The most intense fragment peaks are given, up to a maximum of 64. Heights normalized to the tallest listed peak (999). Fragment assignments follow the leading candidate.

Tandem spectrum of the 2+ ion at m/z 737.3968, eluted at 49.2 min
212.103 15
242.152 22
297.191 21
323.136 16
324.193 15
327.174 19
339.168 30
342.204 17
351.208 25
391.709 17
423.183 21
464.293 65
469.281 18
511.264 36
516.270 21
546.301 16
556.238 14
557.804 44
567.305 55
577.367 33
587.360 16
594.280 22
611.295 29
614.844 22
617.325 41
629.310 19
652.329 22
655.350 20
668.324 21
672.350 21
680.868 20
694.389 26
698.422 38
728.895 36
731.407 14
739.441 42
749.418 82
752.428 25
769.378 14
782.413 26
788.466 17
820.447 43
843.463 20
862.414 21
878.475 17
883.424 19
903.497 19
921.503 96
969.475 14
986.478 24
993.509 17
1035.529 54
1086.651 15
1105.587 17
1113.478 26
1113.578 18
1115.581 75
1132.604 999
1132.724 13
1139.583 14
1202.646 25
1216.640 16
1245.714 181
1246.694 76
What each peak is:
- 212.103: internal-PN
- 324.193: b3-H2O
- 342.204: b3
- 351.208: y3
- 464.293: y4
- 556.238: internal-PNTAGD
- 557.804: y11-H2O++
- 577.367: y5
- 614.844: y12-NH3++
- 672.350: y13-NH3++
- 680.868: y13++
- 728.895: precursor-NH3++
- 731.407: y7-H2O
- 749.418: y7
- 782.413: b8
- 820.447: y8
- 903.497: y9-H2O
- 921.503: y9
- 1035.529: y10
- 1105.587: b11-H2O
- 1115.581: y11-NH3
- 1132.604: y11
Call: LDLPNTAGDILFGK (99%)
Mods: none
Formula: C67H108N16O21
Calculated monoisotopic mass: 1472.7875 Da
Mass error: -5.7 ppm
Matched intensity: 60%
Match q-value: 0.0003
Precursor neutral mass: 1472.779 Da
Specificity: one end was not made by the enzyme
Order taken from the database: D2-L3, F12-K14

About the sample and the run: The sample material stems from Flavobacterium johnsoniae. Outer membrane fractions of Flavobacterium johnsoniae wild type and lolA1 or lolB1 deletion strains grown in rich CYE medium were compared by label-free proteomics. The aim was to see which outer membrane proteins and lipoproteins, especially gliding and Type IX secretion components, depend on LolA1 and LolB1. Proteins were subjected to digestion with trypsin. Note that the instrument was timsTOF Pro.